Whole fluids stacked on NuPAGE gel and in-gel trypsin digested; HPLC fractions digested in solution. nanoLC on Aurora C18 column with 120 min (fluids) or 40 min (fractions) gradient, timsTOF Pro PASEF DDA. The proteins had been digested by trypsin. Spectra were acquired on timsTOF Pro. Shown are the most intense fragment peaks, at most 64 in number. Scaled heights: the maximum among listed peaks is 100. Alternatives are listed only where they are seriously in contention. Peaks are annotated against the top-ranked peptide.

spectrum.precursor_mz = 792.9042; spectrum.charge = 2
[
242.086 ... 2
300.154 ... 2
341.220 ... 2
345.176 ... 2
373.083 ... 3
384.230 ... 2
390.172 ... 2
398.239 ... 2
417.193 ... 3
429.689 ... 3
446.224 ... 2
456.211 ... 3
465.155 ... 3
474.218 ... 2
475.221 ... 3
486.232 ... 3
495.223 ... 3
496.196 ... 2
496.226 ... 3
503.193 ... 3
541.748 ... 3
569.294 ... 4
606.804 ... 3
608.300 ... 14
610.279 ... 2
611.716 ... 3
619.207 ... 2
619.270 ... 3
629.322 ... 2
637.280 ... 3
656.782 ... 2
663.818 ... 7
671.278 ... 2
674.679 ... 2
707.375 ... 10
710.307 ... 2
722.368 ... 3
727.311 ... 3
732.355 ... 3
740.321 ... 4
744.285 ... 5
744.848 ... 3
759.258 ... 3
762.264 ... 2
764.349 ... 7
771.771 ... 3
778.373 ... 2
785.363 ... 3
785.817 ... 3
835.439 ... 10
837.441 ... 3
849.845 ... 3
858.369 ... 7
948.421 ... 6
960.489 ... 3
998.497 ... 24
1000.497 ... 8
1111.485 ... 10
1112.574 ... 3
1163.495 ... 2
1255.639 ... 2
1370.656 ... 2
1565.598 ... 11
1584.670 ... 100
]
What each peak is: {"341.220": "internal QVL", "417.193": "b4", "446.224": "a5", "456.211": "b5-H2O", "474.218": "b5", "495.223": "y4", "569.294": "b6-H2O", "608.300": "y5", "707.375": "y6", "732.355": "b7-H2O", "835.439": "y7", "998.497": "y8", "1255.639": "y11", "1370.656": "y12"}
Best hit: ITDSGLYQVLC[+57.0215]TSK [0.99]
Monoisotopic mass: 1583.7865 Da; Precursor mass error: +4.6 ppm; Observed mass: 1583.794 Da